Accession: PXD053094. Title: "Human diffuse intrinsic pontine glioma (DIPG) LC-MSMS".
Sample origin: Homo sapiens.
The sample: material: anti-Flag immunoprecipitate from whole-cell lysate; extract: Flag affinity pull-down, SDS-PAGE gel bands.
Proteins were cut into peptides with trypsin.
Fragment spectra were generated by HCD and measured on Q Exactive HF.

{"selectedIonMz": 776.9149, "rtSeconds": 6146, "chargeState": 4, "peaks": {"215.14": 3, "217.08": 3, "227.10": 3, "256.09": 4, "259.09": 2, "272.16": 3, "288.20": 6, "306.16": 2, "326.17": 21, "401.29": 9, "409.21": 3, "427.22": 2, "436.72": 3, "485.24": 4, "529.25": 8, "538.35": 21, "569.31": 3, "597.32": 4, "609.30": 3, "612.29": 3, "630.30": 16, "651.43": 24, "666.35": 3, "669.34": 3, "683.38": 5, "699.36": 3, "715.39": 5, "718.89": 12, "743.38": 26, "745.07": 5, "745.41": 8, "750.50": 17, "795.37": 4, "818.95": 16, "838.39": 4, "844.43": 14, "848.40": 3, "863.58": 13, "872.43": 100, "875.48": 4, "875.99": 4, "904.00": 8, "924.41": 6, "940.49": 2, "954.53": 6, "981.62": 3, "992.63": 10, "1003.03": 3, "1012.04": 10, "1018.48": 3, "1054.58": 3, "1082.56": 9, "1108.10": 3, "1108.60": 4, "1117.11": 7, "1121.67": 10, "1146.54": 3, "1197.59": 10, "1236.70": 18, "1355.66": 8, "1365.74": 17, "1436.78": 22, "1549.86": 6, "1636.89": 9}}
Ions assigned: {"288.20": "y2 +LR", "401.29": "y3 +L", "538.35": "y4 +H", "651.43": "y5 +L", "750.50": "y6 +V", "863.58": "y7 +L", "992.63": "y8 +E", "1121.67": "y9 +E", "1236.70": "y10 +D", "1365.74": "y11 +E", "683.38": "y11++", "1436.78": "y12 +A", "718.89": "y12++", "1549.86": "y13 +L", "1636.89": "y14 +S", "818.95": "y14++", "904.00": "y16++ +GL", "954.53": "y17++ +T", "1012.04": "y18++ +D", "1117.11": "y20++ +PL", "745.07": "y20+++", "529.25": "b4", "630.30": "b5 +T", "743.38": "b6 +L", "872.43": "b7 +E", "436.72": "b7++", "485.24": "b8++ +P", "1082.56": "b9 +L", "1197.59": "b10 +D", "1355.66": "b12 +TG", "1003.03": "y18-H2O++", "1108.10": "y20-H2O++", "1108.60": "y20-NH3++", "612.29": "b5-H2O", "715.39": "a6", "844.43": "a7", "215.14": "int. TL", "217.08": "int. DT", "227.10": "int. EP", "259.09": "int. EE", "272.16": "int. TGL", "326.17": "int. PLD", "427.22": "int. PLDT", "597.32": "int. PLDTGL", "745.41": "y20+++ 13C"}
Proposed peptides:
* ARWDTLEPLDTGLSLAEDEELVLHLLR, probability 0.99
Mods: none; Molecular formula: C138H222N36O45; Matched intensity: 89%; Bond coverage: 22 of 26; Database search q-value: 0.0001; Protein: Probable ATP-dependent RNA helicase DDX10 (DDX10, Q13206); Position in protein: 846-872; Precursor neutral mass: 3103.630 Da